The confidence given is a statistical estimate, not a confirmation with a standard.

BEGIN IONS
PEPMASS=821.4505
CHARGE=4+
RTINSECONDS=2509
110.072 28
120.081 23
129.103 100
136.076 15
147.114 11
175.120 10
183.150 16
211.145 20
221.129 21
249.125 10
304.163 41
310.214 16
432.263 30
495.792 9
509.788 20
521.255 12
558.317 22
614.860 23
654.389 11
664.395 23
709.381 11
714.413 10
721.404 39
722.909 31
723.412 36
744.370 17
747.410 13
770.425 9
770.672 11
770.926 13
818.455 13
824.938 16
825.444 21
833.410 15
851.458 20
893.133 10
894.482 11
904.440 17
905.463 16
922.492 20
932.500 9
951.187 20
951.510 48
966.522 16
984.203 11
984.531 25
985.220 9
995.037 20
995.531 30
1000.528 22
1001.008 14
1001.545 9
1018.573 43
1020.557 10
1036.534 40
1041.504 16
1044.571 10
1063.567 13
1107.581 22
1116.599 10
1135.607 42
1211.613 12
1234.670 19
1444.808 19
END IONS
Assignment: GFKVGILDVDIHGPSVPNLLGLHATLEADER
Match probability: 0.90
Mods: none
Formula: C147H236N40O45
Theoretical neutral mass: 3281.7408 Da
Precursor mass error: +9.8 ppm
Intensity explained: 34%
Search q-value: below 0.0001
From protein: Iron-sulfur cluster carrier protein (DVU_1847, Q72AZ3)
Protein positions: 66-96
Species: Nitratidesulfovibrio vulgaris
Residues whose order the peaks leave open: G1-F2, G5-I6, L7-D10, P14-V16, P17-L20, G21-L22, T25-D29
Fragment assignments:
110.072  imm(H)
120.081  imm(F)
175.120  y1
304.163  y2
432.263  b4
521.255  y9++
709.381  y20+++
770.425  y29++++
770.672  y29++++ isotope
770.926  y29++++ 2nd isotope
824.938  y15++
825.444  y15++ isotope
833.410  y7
894.482  y25+++
904.440  y8
951.187  y27+++
966.522  y18++
984.203  y28+++
984.531  y28+++ isotope
995.037  y19++
995.531  y19++ isotope
1041.504  y9
1044.571  b10
1063.567  y20++
1211.613  y11
Further peaks fit a co-eluting peptide: GHKIEGVPSLPLVVNAEFESLVK (3+, m/z 821.47): y1 147.114, b7 721.404, b8 818.455, y7 851.458, y8 922.492, b10 1018.573, y9 1036.534, y10 1135.607

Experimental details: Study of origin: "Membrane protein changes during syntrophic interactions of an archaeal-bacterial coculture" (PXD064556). Species in the dataset: Nitratidesulfovibrio vulgaris str. Hildenborough and Methanococcus maripaludis S2. Recorded for this sample: material: whole cells; medium: CCMA medium, anaerobic, 37 °C; time: stationary phase. The peptides result from digestion with trypsin. Mass spectrometer: Orbitrap Exploris 480. Fragmentation method: HCD.